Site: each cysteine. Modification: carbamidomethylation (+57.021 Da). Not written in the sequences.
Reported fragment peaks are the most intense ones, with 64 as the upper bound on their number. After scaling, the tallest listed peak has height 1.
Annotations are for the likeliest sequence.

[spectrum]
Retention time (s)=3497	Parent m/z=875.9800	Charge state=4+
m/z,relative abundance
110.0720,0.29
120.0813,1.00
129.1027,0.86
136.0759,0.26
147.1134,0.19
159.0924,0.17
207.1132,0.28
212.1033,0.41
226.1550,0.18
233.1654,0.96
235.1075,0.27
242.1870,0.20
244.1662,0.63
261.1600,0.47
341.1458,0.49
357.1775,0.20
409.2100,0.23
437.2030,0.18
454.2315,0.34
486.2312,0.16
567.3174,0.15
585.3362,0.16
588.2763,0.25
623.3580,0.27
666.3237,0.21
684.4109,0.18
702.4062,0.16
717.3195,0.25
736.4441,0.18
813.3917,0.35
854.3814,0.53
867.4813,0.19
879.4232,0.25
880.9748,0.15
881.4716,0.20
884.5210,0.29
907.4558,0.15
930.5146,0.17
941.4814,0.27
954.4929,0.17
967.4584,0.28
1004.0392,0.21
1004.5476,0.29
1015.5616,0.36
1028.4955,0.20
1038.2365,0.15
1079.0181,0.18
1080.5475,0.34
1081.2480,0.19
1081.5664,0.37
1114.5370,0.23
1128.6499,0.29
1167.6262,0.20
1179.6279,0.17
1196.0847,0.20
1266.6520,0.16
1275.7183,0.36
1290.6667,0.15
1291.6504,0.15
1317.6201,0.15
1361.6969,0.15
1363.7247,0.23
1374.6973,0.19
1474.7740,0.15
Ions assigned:
147.1134 y1
666.3237 y5
813.3917 y6
941.4814 y7
1290.6667 y10
1361.6969 y11
1474.7740 y12
880.9748 y15(2+)
930.5146 y16(2+)
1004.0392 y17(2+)
261.1600 b2
1167.6262 b10
129.1027 y1-H2O
486.2312 y4-NH3
1363.7247 b12-H2O
233.1654 a2
110.0720 immonium H
120.0813 immonium F
136.0759 immonium Y
881.4716 y15(2+) isotope
1004.5476 y17(2+) isotope
Sequence: FLEGELIHDLLTIFVSAKLASYVKFYQNNK
Confidence in the match: very likely, 90%
PTMs: none; Molecular formula: C166H254N38O45; Calculated mass: 3499.8755 Da; Share of listed intensity explained: 39%; Source protein: Eukaryotic translation initiation factor 3 subunit M (EIF3M, Q7L2H7); Measured neutral mass: 3499.891 Da; Residues the ladder does not order: F1-L2, E3-L10, L11-I13, S16-K18, S21-V23, Y26-N29

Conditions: The sample was obtained from Homo sapiens. Proteins were subjected to digestion with trypsin. Which fragmentation method? HCD.